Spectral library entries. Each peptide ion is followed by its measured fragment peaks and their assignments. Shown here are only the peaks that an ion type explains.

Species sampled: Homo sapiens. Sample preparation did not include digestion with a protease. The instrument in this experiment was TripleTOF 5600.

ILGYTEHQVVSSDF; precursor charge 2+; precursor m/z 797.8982
BEGIN PEAKS
199.18: 100 [a2]
1041.54: 89 [b9]
281.11: 87 [y2]
942.46: 66 [b8]
1368.61: 57 [y12]
368.15: 48 [y3]
1429.69: 46 [b13]
227.17: 45 [b2]
110.07: 45 [immonium H]
914.46: 43 [a8]
786.41: 38 [a7]
1140.61: 37 [b10]
166.08: 35 [y1]
272.09: 34 [internal SSD-18]
284.20: 33 [b3]
814.39: 30 [b7]
290.10: 29 [internal SSD]
1296.68: 28 [b12-18]
END PEAKS
Reliability: 99%

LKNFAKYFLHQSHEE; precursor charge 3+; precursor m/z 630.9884
BEGIN PEAKS
1890.96: 100 [prec]
1649.77: 43 [y13]
110.07: 43 [immonium H]
259.09: 33 [y2-18]
120.08: 27 [immonium F]
766.32: 27 [y6]
414.17: 26 [y3]
136.08: 22 [immonium Y]
356.23: 17 [b3]
1189.53: 17 [y9]
1650.79: 15 [y13 M+1]
1388.66: 13 [y11]
242.18: 12 [b2]
629.25: 12 [y5]
333.16: 11 [internal NFA]
461.25: 11 [internal KNFA]
1027.47: 10 [y8 M+1]
501.19: 9 [y4]
510.27: 9 [internal FAKY]
611.24: 9 [y5-18]
1026.46: 9 [y8]
354.14: 9 [internal SHE]
1317.64: 9 [y10]
1597.83: 8 [b13-17]
148.06: 7 [y1]
END PEAKS
Reliability: 99%